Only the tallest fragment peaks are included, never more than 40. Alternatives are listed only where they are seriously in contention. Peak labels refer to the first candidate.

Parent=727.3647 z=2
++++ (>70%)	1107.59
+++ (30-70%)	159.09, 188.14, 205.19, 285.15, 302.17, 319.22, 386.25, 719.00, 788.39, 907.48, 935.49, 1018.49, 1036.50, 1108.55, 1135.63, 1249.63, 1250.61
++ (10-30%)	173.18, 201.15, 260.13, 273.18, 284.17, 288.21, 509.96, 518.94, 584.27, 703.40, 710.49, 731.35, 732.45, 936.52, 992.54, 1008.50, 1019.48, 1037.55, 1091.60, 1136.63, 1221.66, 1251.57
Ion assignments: 205.19 -> y1 | 319.22 -> y2 | 386.25 -> b3 | 584.27 -> b5 | 731.35 -> b6 | 788.39 -> b7 | 935.49 -> b8 | 1036.50 -> b9 | 518.94 -> b9²⁺ | 1135.63 -> b10 | 1249.63 -> b11 | 302.17 -> y2-NH3 | 1018.49 -> b9-H2O | 703.40 -> a6 | 1008.50 -> a9 | 1221.66 -> a11 | 159.09 -> immonium W | 732.45 -> b6 M+1 | 936.52 -> b8 M+1 | 1037.55 -> b9 M+1 | 1136.63 -> b10 M+1
Top candidate: RTQPTFGFTVNW (99%)
Modified residues: none
Monoisotopic mass: 1452.7150 Da
Cleavages seen: 8 of 11
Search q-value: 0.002
Protein: Avidin (AVD, P02701)
Species: Gallus gallus
Observed mass: 1452.715 Da
Termini: one end was not made by the enzyme
Order taken from the database: R1-Q3, P4-T5

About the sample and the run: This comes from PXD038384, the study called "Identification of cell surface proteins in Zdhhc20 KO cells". Biological source: Mus musculus. Experimental condition: material: pancreatic cancer cells; genotype: wild type (parental); extract: cell surface biotinylation enrichment. Proteolysis was carried out with trypsin. The measurements used Orbitrap Fusion Lumos as the mass spectrometer and HCD for fragmentation. Fragment tolerance: 0.5 m/z.